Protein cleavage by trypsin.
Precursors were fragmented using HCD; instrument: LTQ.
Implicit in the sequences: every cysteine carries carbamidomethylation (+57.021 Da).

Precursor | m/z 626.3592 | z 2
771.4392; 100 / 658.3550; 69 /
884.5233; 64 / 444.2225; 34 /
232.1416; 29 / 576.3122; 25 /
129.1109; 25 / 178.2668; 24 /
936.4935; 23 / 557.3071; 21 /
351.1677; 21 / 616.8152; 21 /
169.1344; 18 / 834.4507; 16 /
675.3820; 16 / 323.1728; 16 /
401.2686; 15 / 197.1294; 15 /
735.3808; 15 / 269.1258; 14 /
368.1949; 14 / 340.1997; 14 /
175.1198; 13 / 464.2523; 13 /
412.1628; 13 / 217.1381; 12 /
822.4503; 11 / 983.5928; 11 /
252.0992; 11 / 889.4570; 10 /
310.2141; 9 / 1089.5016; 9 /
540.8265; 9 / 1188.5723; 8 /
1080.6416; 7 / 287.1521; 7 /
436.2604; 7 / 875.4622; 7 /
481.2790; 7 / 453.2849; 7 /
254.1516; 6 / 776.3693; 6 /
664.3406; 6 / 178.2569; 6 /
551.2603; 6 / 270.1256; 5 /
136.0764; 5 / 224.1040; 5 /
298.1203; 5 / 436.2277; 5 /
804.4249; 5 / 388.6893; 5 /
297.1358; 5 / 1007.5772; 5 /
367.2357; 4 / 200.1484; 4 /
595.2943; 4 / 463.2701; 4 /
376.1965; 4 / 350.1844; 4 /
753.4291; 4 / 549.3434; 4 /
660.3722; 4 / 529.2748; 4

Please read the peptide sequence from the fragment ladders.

The precursor has m/z 626.3592 and charge 2+, which gives a neutral mass of 1250.704 Da.

y ions read from the C-terminal end; the starting point is water plus a proton (19.018):
y1 175.1198: +156.1020 = R
y2 232.1416: +57.0218 = G
y4 444.2225: +212.0809 = a gap that may be D + P (this step gives no order)
y5 557.3071: +113.0846 = L/I
y6 658.3550: +101.0479 = T
y7 771.4392: +113.0842 = L/I
y8 884.5233: +113.0841 = L/I
y9 983.5928: +99.0695 = V
y10 1080.6416: +97.0488 = P
Step from the final y ion to the whole peptide (MH+): 171.07 = a gap that may be G + N (this step gives no order)

b ladder, read from the N-terminal end, beginning with a proton (1.007):
b ion 269.1258: +268.1185 = a gap that may be H + M (this step gives no order)
b ion 368.1949: +99.0691 = V
b ion 481.2790: +113.0841 = L/I

What the steps support is <gap 171.07>PVLLTL<gap 212.0809>GR; they leave the rest open. I and L are not distinguished.

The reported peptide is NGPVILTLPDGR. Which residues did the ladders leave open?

171.07: NG, 171.064 by calculation
212.0809: PD, 212.080 by calculation
The peptide's calculated mass is 1250.698 Da.

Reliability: 99%
Assignments: 771.4392 y7; 658.3550 y6; 884.5233 y8; 444.2225 y4; 232.1416 y2; 557.3071 y5; 351.1677 b4-NH3; 169.1344 int(PV-CO); 197.1294 int(PV); 269.1258 b3; 368.1949 b4; 340.1997 a4; 175.1198 y1; 464.2523 b5-NH3; 983.5928 y9; 252.0992 b3-NH3; 310.2141 int(PVI); 540.8265 y10^2+; 1080.6416 y10; 481.2790 b5; 453.2849 a5; 254.1516 int(GPV); 367.2357 int(GPVI); 463.2701 b5-H2O; 350.1844 b4-H2O; 753.4291 y7-H2O